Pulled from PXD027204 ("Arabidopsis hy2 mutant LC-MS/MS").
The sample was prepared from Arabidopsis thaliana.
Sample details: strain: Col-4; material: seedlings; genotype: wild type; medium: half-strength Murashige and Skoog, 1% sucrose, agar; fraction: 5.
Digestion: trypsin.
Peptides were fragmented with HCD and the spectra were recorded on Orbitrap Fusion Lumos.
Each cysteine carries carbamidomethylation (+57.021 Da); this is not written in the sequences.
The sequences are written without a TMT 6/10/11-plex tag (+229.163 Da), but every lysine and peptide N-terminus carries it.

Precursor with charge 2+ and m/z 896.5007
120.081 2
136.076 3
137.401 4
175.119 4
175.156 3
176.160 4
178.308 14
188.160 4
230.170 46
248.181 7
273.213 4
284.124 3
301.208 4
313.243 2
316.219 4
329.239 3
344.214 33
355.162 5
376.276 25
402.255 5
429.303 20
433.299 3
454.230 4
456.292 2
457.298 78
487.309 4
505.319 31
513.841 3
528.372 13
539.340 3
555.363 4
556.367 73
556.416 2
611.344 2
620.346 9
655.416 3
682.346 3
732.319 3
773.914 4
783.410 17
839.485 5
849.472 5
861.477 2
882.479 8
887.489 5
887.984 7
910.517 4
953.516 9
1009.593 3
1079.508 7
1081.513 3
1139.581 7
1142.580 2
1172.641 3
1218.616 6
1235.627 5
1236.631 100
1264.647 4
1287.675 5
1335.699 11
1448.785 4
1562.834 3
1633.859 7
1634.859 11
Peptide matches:
* NLVPGEAVYN[Deamidated]EK, secure
Modified residues: deamidation on N10; Calculated monoisotopic mass: 1790.9820 Da; Mass error: +2.7 ppm; Intensity explained: 80%; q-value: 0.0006; Measured neutral mass: 1790.987 Da; Residues the ladder does not order: G5-E6
Assigned peaks:
immonium Y: 136.076
intact tag: 230.170
internal PGE: 284.124
a1: 316.219
b1: 344.214
internal PGEA: 355.162
y1: 376.276
a2: 429.303
internal PGEAV: 454.230
b2: 457.298
y2-H2O: 487.309
y2: 505.319
a3: 528.372
b3-NH3: 539.340
b3: 556.367
y3: 620.346
y4: 783.410
b6: 839.485
y5: 882.479
p-H2O 2+: 887.489
p-NH3 2+: 887.984
b7: 910.517
y6: 953.516
b8: 1009.593
y8: 1139.581
y9-H2O: 1218.616
y9: 1236.631
b10: 1287.675
y10: 1335.699
y11: 1448.785